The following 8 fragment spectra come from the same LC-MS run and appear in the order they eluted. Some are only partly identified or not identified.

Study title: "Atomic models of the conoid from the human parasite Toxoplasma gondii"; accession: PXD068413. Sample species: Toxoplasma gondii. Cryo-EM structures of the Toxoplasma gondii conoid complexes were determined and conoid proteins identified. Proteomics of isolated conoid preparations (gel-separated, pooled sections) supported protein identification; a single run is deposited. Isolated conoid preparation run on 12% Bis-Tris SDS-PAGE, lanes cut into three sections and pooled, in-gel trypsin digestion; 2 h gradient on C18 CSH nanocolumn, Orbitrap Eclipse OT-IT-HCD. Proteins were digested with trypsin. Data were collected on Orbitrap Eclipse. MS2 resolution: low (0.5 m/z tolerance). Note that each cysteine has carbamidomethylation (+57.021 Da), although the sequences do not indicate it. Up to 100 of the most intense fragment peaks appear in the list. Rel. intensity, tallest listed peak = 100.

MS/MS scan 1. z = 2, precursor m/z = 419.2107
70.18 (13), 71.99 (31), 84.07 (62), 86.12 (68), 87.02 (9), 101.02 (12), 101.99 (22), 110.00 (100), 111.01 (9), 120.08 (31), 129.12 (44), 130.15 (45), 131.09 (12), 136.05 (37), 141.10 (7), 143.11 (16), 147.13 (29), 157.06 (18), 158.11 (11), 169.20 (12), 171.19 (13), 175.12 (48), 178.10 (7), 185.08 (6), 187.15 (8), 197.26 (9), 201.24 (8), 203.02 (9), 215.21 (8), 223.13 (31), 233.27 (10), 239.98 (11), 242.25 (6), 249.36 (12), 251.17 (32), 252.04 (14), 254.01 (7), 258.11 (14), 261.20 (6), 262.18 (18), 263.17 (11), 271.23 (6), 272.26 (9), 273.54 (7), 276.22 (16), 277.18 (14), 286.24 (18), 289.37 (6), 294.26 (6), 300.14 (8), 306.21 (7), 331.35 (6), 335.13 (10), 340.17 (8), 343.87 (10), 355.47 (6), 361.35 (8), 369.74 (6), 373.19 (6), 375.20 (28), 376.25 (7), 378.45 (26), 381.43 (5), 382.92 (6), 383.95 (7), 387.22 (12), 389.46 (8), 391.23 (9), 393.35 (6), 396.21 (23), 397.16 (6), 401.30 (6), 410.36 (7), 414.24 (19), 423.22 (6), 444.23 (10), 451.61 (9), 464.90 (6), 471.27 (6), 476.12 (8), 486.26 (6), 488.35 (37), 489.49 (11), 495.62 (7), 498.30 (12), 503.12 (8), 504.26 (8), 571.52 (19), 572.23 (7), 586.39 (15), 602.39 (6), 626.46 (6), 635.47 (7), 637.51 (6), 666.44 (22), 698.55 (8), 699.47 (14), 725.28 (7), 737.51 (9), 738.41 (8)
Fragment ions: none
Rank 1: no confident match

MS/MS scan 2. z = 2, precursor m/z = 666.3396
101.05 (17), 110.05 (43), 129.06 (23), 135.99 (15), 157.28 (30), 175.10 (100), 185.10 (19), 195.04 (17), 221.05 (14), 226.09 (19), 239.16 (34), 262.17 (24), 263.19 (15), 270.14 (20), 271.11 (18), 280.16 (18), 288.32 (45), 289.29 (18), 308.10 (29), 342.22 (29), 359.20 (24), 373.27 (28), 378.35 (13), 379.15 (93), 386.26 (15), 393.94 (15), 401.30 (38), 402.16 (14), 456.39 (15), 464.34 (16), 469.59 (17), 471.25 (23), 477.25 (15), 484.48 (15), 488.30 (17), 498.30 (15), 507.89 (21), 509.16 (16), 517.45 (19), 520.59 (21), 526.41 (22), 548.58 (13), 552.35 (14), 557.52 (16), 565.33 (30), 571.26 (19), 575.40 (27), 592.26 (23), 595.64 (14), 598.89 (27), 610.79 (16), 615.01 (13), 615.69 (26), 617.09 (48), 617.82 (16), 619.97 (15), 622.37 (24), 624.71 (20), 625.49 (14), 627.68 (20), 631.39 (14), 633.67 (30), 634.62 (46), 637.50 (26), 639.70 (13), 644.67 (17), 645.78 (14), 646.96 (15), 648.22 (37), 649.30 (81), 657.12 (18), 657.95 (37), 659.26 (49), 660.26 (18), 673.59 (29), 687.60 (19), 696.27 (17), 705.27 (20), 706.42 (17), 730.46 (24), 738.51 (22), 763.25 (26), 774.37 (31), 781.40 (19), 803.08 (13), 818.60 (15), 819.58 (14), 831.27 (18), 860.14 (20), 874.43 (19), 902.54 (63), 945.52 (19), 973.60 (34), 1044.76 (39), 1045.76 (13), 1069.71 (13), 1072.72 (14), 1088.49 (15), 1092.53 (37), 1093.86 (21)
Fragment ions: none
Rank 1: unassigned

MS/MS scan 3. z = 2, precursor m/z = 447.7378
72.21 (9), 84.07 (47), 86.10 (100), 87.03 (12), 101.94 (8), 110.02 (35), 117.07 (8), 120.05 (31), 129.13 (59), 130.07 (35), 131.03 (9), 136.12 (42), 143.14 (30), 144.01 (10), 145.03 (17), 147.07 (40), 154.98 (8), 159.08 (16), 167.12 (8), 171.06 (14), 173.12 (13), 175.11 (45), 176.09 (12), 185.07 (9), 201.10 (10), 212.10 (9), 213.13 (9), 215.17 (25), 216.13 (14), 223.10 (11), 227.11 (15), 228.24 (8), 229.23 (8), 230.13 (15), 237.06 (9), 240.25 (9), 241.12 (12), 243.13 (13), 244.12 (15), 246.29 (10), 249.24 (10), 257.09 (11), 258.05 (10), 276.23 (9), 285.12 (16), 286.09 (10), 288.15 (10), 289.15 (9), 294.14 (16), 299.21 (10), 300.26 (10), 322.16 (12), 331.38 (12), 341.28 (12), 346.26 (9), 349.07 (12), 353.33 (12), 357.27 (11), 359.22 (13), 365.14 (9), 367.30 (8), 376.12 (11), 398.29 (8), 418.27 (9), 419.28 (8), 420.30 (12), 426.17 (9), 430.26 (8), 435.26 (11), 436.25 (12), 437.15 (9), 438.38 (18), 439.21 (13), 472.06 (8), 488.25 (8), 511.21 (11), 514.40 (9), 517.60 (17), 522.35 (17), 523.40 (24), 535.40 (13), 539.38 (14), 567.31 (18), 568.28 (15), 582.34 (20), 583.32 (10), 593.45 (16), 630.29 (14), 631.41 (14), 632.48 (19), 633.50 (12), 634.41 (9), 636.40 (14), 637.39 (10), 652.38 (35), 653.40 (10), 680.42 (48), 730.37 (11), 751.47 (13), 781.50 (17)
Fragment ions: none
Rank 1: unidentified

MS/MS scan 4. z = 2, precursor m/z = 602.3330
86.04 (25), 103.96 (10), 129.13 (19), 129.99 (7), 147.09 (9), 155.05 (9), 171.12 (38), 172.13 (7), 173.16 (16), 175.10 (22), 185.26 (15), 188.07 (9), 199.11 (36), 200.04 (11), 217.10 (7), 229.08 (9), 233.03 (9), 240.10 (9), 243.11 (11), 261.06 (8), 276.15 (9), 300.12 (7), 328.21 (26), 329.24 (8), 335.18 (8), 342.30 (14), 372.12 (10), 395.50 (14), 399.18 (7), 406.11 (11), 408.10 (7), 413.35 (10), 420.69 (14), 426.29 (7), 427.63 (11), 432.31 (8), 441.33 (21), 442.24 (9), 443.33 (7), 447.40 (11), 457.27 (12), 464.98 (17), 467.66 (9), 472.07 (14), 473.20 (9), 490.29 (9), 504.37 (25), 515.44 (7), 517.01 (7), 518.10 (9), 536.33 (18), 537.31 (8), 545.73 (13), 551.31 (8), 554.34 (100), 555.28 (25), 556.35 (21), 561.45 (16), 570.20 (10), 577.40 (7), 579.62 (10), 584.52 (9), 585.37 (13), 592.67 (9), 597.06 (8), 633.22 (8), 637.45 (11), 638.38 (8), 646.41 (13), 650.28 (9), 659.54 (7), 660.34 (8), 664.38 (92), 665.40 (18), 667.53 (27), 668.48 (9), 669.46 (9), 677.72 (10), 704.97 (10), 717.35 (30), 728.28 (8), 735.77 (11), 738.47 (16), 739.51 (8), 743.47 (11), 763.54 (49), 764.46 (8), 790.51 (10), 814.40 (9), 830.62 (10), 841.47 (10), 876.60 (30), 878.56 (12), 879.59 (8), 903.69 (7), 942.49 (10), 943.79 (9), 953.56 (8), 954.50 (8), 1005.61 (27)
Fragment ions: y(1) (147.09); y(3) (335.18); y(8) (664.38); y(9) (763.54); y(10) (876.60); y(11) (1005.61); b(2) (199.11); b(3) (328.21); b(4) (441.33); y(1)-H2O (129.13); y(8)-H2O (646.41); a(2) (171.12); a(3) (300.12); a(4) (413.35); immonium L/I (86.04); y(8) M+1 (665.40); y(9) M+1 (764.46)
Rank 1: VVELVGGGSASTK (98%)
Calculated mass: 1202.6507 Da | From protein: Phospholipase (TGME49_306330, S8EYN1) | Organism: Toxoplasma gondii

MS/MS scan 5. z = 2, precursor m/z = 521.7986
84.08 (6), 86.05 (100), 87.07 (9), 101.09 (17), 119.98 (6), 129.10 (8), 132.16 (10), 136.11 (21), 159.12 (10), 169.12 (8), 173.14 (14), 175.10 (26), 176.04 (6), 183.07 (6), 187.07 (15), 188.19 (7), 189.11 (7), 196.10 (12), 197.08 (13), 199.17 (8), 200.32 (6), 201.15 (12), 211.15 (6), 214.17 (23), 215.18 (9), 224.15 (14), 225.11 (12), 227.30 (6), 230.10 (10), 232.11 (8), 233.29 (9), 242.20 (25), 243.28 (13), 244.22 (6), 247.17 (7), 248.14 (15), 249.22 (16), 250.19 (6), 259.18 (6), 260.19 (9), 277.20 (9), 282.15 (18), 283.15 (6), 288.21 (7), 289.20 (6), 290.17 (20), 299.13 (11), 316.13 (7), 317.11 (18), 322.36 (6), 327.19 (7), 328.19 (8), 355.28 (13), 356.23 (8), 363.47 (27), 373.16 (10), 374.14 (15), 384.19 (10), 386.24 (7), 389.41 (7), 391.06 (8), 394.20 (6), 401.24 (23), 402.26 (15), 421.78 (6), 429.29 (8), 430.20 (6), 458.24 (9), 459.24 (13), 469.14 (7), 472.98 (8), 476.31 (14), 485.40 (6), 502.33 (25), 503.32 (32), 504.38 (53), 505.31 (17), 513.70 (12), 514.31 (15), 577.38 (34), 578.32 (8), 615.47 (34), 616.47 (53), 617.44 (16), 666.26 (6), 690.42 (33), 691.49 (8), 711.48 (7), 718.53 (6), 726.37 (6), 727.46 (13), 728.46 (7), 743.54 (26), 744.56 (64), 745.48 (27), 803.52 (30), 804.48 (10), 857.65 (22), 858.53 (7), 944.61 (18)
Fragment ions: none
Rank 1: no confident match

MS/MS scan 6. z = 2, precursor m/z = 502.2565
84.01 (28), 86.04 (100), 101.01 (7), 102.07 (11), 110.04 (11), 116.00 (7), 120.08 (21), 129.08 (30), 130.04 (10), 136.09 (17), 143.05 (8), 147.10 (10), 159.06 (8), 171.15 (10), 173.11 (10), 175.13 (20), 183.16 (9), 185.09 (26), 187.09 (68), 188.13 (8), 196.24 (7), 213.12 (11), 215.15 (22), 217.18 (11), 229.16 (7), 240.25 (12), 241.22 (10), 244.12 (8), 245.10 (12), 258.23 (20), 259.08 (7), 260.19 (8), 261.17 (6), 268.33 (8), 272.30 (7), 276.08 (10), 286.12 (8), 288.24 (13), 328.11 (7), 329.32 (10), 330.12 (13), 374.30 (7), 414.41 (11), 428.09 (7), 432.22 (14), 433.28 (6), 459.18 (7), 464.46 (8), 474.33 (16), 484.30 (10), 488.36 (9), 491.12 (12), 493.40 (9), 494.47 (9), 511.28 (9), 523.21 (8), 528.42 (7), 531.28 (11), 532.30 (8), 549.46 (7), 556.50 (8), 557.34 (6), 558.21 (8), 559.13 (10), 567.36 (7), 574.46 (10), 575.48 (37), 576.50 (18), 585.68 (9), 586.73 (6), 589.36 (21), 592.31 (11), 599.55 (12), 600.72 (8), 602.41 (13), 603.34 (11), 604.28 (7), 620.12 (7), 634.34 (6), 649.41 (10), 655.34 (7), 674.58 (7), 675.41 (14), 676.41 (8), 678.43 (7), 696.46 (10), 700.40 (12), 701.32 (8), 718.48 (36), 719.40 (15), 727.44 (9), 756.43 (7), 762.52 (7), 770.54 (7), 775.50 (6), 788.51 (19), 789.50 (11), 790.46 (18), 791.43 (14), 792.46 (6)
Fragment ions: none
Rank 1: no confident match

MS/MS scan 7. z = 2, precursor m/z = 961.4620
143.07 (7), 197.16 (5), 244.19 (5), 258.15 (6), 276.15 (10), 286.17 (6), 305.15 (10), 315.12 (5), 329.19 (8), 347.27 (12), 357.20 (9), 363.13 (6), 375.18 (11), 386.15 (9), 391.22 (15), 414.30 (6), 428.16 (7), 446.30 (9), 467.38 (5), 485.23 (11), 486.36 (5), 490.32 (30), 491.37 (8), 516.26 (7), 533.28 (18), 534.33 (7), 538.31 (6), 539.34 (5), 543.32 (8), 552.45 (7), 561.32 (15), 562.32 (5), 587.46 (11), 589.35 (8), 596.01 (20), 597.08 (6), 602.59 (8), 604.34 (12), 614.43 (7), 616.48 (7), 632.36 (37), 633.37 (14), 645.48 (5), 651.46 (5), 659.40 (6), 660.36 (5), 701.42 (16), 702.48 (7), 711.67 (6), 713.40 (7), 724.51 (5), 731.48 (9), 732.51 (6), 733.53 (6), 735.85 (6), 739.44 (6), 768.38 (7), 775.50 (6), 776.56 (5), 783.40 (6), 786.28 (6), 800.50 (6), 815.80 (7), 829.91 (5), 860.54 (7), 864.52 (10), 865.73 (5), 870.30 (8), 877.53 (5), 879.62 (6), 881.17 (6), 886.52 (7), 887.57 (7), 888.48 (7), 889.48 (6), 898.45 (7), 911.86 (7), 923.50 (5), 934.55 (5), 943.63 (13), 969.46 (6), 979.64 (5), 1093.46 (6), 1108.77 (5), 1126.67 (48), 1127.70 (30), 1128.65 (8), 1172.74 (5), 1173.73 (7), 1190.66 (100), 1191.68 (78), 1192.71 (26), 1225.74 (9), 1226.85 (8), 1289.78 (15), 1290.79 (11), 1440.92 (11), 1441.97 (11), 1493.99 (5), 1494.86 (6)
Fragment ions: none
Rank 1: not identified

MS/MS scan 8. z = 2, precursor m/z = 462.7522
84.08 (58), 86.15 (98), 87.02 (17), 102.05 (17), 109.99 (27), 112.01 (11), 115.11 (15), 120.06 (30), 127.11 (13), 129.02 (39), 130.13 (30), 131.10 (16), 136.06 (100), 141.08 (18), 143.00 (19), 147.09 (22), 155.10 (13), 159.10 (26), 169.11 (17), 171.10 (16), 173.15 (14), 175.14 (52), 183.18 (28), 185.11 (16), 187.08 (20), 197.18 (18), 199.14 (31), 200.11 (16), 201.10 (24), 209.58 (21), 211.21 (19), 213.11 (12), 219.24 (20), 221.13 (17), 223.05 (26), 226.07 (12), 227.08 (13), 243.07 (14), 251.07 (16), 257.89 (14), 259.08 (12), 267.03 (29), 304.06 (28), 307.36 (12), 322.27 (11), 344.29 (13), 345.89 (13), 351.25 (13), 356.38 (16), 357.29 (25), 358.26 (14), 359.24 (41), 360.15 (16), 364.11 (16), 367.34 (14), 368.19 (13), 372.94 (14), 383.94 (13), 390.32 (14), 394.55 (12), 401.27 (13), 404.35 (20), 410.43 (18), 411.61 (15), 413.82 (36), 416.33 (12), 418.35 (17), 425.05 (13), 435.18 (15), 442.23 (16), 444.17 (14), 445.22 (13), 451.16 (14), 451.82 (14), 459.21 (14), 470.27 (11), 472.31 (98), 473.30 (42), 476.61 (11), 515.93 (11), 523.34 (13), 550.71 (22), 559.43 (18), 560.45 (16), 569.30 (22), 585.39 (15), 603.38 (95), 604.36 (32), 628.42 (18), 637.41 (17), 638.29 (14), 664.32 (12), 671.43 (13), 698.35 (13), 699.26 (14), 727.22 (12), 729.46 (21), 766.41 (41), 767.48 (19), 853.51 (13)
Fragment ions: y(1) (175.14); y(3) (359.24); y(4) (472.31); y(5) (603.38); y(6) (766.41); y(7) (853.51); b(2) (159.10); b(6) (637.41); b(2)-H2O (141.08); b(3)-H2O (304.06); b(4)-H2O (435.18); immonium L/I (86.15); immonium Y (136.06); y(4) M+1 (473.30); y(5) M+1 (604.36); y(6) M+1 (767.48)
Rank 1: ASYMLALR (98%)
Calculated mass: 923.4899 Da | From protein: GYF domain-containing protein (TGME49_311880, A0A125YI95) | Organism: Toxoplasma gondii